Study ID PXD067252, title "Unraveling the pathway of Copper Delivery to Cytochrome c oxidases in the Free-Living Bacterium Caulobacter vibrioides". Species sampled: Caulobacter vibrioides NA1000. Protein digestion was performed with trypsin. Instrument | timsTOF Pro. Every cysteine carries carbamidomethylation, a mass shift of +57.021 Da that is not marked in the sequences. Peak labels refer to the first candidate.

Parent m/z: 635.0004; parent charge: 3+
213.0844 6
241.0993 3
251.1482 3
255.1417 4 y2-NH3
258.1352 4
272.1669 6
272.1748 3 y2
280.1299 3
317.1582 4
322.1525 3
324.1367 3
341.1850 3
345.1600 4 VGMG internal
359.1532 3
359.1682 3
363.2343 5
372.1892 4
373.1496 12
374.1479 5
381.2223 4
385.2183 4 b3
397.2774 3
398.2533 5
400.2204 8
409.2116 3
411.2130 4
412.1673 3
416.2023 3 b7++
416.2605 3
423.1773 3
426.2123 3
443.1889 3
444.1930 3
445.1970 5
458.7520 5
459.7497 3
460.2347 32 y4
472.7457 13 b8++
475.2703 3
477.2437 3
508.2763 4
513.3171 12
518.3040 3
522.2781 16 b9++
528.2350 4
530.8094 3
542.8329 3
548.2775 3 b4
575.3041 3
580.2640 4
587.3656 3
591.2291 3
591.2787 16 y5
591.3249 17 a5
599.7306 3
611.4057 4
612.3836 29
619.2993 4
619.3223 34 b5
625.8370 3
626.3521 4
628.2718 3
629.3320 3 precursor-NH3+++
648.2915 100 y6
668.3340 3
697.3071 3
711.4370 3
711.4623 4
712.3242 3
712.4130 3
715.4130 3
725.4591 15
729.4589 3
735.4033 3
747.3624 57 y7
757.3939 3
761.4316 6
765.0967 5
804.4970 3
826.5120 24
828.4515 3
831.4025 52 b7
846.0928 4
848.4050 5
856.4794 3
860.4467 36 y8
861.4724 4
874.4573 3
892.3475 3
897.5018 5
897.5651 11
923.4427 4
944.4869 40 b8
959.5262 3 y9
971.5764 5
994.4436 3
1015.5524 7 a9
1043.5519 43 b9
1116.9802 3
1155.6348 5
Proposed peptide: IRDYAPDIVLVGMGMPR
Assignment confidence: 99%
Theoretical neutral mass: 1901.9856 Da | Matched intensity: 57% | From protein: WecG/TagA-family glycosyltransferase HfsJ (hfsJ, A0A0H3C3R6) | Observed mass: 1901.979 Da | Order taken from the database: I1-D3, P6-D7, G14-M15, P16-R17
Further peaks fit a co-eluting peptide: DAWATLVLQRP, charge 2, m/z 635.35; its peaks: b3 373.15, y4 513.32, y5 612.38, y7 826.51